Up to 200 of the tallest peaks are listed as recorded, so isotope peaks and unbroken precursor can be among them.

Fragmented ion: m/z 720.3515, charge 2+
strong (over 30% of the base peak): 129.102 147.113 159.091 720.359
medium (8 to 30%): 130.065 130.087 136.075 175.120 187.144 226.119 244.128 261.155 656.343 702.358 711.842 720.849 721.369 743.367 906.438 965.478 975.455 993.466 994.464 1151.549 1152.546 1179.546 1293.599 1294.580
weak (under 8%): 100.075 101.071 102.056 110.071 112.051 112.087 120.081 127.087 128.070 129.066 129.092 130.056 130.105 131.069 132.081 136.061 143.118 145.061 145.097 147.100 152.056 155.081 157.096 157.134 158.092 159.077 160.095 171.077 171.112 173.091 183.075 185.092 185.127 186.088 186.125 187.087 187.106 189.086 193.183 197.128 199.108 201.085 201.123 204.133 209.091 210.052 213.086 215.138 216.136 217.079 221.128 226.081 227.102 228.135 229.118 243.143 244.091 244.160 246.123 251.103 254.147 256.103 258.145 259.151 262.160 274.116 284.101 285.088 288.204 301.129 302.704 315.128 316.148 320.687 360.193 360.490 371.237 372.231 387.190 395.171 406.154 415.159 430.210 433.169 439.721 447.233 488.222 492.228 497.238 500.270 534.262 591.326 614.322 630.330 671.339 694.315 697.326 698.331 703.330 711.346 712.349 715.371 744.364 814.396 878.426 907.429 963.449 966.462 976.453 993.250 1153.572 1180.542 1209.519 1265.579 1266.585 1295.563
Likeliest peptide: TLRENEYSWNK (confidence 0.99)
Formula: C63H94N18O21
Precursor mass error: +3.0 ppm
Explained intensity: 49%
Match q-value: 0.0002
From protein: Serine carboxypeptidase ctsa-1.1 (ctsa-1.1, P52717)
Neutral mass: 1438.688 Da
Fragment matches: 102.056 imm E, 112.087 imm R-NH3, 129.102 y_1-H2O, 130.087 y_1-NH3, 136.075 imm Y, 147.113 y_1, 159.091 imm W, 160.095 imm W M+1, 187.144 a_2, 197.128 b_2-H2O, 215.138 b_2, 226.081 int. EN-H2O, 243.143 y_2-H2O, 244.091 int. EN, 244.128 y_2-NH3, 246.123 int. SW-CO, 251.103 int. YS, 261.155 y_2, 262.160 y_2 M+1, 274.116 int. SW, 301.129 int. WN, 371.237 b_3, 430.210 y_3-NH3, 447.233 y_3, 488.222 b_8-H2O^2+, 497.238 b_8^2+, 534.262 y_4, 614.322 b_5, 697.326 y_5, 698.331 y_5 M+1, 711.346 precursor-H2O^2+, 711.842 precursor-NH3^2+, 712.349 precursor-NH3^2+ M+1, 715.371 a_6, 743.367 b_6, 744.364 b_6 M+1, 906.438 b_7, 975.455 b_8-H2O, 976.453 b_8-H2O M+1, 993.466 b_8, 994.464 b_8 M+1, 1151.549 a_9, 1152.546 a_9 M+1, 1179.546 b_9, 1180.542 b_9 M+1, 1293.599 b_10

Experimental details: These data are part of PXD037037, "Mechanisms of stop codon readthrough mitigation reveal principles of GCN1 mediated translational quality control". Organisms in this study: Caenorhabditis elegans and Homo sapiens. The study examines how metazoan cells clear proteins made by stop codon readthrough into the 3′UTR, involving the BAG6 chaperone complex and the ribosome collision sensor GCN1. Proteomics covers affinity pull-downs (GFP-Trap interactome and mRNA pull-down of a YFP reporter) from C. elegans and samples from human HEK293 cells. The protease used was trypsin. Recorded with HCD fragmentation (instrument: Q Exactive HF).